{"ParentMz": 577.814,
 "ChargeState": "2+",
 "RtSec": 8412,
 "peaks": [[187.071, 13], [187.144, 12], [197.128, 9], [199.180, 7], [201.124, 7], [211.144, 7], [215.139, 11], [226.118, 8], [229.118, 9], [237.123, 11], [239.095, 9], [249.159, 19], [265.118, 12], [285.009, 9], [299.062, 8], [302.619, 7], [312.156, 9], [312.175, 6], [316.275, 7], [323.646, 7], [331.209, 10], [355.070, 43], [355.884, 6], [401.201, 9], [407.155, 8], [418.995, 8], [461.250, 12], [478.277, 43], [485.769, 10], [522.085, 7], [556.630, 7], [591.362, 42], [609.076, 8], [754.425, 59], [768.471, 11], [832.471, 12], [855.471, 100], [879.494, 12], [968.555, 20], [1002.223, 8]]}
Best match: ADITYLFGVR, 0.99
Mods: none
Molecular formula: C54H83N13O15
Monoisotopic mass: 1153.6132 Da
Matched intensity: 61%
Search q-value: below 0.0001
Protein match: DUF4412 domain-containing protein (CT1489, Q8KCD3)
Protein's organism: Chlorobaculum tepidum
Neutral mass: 1153.613 Da
Residues whose order the peaks leave open: A1-D2, G8-R10
Peaks accounted for: 855.471 = y7, 754.425 = y6, 478.277 = y4, 591.362 = y5, 968.555 = y8, 187.071 = b2, 461.250 = y4-17, 187.144 = int(IT-28), 265.118 = int(TY), 215.139 = int(IT), 237.123 = int(TY-28), 331.209 = y3, 197.128 = int(IT-18), 229.118 = int(DI), 401.201 = b4, 201.124 = int(DI-28)

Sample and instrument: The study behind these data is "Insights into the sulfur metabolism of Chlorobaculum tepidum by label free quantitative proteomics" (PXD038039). Sample origin: Chlorobaculum tepidum TLS. The sample: material: whole cell lysate; time: 40 hours post incubation. Protease for the digest: trypsin. Fragmentation = HCD.